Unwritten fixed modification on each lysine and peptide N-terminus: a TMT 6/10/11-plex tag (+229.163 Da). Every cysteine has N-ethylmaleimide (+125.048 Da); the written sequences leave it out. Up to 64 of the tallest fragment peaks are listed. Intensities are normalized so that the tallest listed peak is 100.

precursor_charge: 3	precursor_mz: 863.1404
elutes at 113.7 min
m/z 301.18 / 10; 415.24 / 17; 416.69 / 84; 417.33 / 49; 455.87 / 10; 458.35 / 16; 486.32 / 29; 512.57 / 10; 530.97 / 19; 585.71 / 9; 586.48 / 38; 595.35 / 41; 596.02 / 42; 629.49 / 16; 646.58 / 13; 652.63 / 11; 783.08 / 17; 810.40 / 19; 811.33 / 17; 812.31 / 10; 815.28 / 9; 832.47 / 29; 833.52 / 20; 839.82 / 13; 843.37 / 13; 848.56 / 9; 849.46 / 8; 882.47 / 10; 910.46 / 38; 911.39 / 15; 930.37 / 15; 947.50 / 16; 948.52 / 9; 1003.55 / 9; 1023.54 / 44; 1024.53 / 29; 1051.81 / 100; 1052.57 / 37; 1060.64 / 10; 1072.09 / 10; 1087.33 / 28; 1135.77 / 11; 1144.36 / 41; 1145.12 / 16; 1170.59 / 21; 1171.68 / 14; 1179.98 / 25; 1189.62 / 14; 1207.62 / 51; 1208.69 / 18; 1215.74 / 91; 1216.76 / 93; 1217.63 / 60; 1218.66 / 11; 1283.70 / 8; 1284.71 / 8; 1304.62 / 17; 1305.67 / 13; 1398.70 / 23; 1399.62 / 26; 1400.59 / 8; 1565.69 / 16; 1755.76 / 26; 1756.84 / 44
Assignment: ANAPCVIFIDELDSVGGKR - 99%
Modified residues: only the fixed ones; Monoisotopic mass: 2586.3882 Da; Precursor mass error: +4.3 ppm; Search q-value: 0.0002; From protein: ATP-dependent zinc metalloprotease YME1L1 (Yme1l1, O88967); Location: 371-389; Organism: Mus musculus; Measured neutral mass: 2586.399 Da
Fragment assignments: 832.47 is y6, 416.69 is y6++, 947.50 is y7, 1060.64 is y8, 530.97 is y8++, 1189.62 is y9, 595.35 is y9++, 1304.62 is y10, 783.08 is y12++, 839.82 is y13++, 1051.81 is y16++, 1087.33 is y17++, 1144.36 is y18++, 301.18 is b1, 415.24 is b2, 486.32 is b3, 910.46 is b6, 455.87 is b6++, 1023.54 is b7, 1170.59 is b8, 1283.70 is b9, 1398.70 is b10, 1755.76 is b13, 1207.62 is b18++, 458.35 is a3, 882.47 is a6, 833.52 is y6 13C, 911.39 is b6 13C, 948.52 is y7 13C, 1024.53 is b7 13C, 1171.68 is b8 13C, 1284.71 is b9 13C, 1305.67 is y10 13C

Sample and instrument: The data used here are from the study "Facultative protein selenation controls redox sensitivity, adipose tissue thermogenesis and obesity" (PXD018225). The sample was taken from Mus musculus. The peptides result from digestion with trypsin. Measured on LTQ Orbitrap Velos (CID). Fragments were measured at unit resolution, so match them within 0.5 m/z.